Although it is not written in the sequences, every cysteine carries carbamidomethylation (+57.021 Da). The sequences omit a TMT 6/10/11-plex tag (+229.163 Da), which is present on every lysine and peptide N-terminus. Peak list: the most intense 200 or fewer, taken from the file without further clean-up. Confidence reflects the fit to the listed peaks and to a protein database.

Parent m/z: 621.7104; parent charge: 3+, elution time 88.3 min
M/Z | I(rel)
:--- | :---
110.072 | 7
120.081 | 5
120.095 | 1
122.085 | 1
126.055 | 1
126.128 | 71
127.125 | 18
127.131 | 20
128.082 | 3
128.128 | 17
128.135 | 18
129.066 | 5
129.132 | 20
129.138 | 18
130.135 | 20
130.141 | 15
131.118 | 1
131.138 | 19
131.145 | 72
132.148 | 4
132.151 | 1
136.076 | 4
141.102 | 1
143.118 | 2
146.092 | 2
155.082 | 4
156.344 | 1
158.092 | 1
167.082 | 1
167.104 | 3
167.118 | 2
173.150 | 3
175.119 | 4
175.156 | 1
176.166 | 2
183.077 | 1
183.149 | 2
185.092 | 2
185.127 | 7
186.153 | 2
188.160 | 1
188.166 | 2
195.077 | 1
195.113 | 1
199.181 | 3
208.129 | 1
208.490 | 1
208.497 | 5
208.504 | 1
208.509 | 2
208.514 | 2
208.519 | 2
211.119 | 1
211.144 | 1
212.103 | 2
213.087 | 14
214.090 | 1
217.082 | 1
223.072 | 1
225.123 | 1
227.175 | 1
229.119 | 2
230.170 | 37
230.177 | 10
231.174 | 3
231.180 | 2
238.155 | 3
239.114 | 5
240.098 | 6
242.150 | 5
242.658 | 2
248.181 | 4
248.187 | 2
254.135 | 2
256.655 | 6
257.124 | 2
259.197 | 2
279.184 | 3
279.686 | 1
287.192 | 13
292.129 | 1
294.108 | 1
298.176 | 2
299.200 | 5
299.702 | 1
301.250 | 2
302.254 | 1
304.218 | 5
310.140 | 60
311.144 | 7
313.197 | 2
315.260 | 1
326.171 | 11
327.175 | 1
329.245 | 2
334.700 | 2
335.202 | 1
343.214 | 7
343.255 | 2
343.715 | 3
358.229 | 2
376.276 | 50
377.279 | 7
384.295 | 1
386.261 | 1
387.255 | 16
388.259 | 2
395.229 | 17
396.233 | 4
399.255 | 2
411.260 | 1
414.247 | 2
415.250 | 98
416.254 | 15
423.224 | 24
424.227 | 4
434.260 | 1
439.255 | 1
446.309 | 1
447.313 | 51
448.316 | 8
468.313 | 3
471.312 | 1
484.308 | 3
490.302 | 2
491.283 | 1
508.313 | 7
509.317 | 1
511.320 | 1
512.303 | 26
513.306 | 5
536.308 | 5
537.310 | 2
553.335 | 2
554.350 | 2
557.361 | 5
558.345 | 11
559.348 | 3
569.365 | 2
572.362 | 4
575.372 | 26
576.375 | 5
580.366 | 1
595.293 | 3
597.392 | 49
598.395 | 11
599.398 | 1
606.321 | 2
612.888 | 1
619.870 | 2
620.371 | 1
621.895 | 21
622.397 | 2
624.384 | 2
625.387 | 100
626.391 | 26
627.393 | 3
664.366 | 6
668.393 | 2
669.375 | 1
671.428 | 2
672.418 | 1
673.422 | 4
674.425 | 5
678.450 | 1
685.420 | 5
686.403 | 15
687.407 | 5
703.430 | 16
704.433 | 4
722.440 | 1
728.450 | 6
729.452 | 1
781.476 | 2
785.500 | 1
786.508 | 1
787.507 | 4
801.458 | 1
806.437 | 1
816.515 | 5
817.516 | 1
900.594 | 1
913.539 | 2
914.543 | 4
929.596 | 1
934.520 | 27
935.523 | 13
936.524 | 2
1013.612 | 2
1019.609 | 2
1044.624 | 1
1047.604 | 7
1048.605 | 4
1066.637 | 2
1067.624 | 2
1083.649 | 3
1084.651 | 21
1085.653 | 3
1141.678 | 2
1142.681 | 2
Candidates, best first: {"GQPLPPDLLQQAK": "firm"}
Modifications: only the fixed ones; Calculated monoisotopic mass: 1862.1031 Da; Precursor mass error: +3.3 ppm; Cleavages seen: 12 of 12; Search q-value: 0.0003; Protein: Multifunctional protein CAD (CAD, P27708); Protein positions: 855-867; Neutral mass: 1862.109 Da
Ions assigned: y1 376.276, y2 447.313, y3 575.372, y4 703.430, y5 816.515, y6 929.596, y7 1044.624, y8 1141.678, y9^2 619.870, b1 287.192, b2 415.250, b3 512.303, b4 625.387, b5 722.440, b7 934.520, b8 1047.604, y3-18 557.361, y3-17 558.345, y4-18 685.420, y4-17 686.403, a1 259.197, a2 387.255, a3 484.308, a4 597.392, a8 1019.609, int. PP-28 167.118, int. PL-28 183.149, int. PD-28 185.092, int. PP 195.113, int. LL-28 199.181, int. PL 211.144, int. PD 213.087, int. LL 227.175, int. DL 229.119, int. LQ 242.150, int. QQ 257.124, int. PPD 310.140, int. PDL 326.171, int. LPPD 423.224, int. PDLL 439.255, int. PPDLL 536.308, int. PPDLLQ 664.366, whole tag 230.170, reporter ion 126.128, reporter ion 127.125, reporter ion 127.131, reporter ion 128.128, reporter ion 128.135, reporter ion 129.132, reporter ion 129.138, reporter ion 130.135, reporter ion 130.141, reporter ion 131.138, reporter ion 131.145, reporter ion+i 132.148, int. PD+i 214.090, whole tag+i 231.174, int. PPD+i 311.144, int. PDL+i 327.175, y1+i 377.279, a2+i 388.259, b2+i 416.254, int. LPPD+i 424.227, y2+i 448.316, b3+i 513.306, int. PPDLL+i 537.310, y3-17+i 559.348, y3+i 576.375, a4+i 598.395, a4+2i 599.398, y9^2+i 620.371, b4+i 626.391, b4+2i 627.393, y4-17+i 687.407, y4+i 704.433, y5+i 817.516, b7+i 935.523, b7+2i 936.524, b8+i 1048.605, y8+i 1142.681

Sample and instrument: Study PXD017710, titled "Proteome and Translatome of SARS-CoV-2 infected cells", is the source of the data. In terms of species, the sample is from Homo sapiens. Conditions of this sample: run type: fraction series; material: cells; fraction: 5. Enzymatic digestion was performed using trypsin. Instrument: Q Exactive HF (fragmentation by HCD).